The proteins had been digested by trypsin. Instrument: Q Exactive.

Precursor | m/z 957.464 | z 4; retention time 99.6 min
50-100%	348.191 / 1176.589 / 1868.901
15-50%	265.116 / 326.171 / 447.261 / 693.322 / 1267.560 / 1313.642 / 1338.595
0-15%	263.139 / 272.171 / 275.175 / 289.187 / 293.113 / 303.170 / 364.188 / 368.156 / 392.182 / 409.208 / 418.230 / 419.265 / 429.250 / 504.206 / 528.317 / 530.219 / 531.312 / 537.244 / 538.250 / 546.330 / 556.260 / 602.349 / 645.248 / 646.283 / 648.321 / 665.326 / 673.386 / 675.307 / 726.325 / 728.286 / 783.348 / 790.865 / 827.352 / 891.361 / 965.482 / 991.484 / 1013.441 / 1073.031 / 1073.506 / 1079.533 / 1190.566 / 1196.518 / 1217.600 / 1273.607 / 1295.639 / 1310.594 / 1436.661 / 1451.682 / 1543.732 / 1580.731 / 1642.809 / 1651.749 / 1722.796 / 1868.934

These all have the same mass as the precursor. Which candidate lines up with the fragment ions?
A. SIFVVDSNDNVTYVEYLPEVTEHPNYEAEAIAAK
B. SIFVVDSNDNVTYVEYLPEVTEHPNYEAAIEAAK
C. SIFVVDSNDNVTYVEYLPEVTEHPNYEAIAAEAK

B

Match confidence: 99%
Marked peaks:
  289.187 y3
  418.230 y4
  531.312 y5
  602.349 y6
  673.386 y7
  965.482 y9
  1079.533 y10
  1176.589 y11
  1313.642 y12
  1543.732 y14
  1642.809 y15
  1868.901 y17
  991.484 y18++
  1073.031 y19++
  348.191 b3
  447.261 b4
  546.330 b5
  1190.566 b11
  1295.639 y12-H2O
  648.321 y12-H2O++
  429.250 b4-H2O
  528.317 b5-H2O
  1273.607 b12-H2O
  1436.661 b13-H2O
  419.265 a4
  263.139 internal YV
  265.116 internal TY
  293.113 internal EY
  326.171 internal PEV
  364.188 internal VTY
  368.156 internal TEH
  392.182 internal YVE
  504.206 internal PNYE
  556.260 internal PEVTE
  646.283 internal PNYEAA
  693.322 internal PEVTEH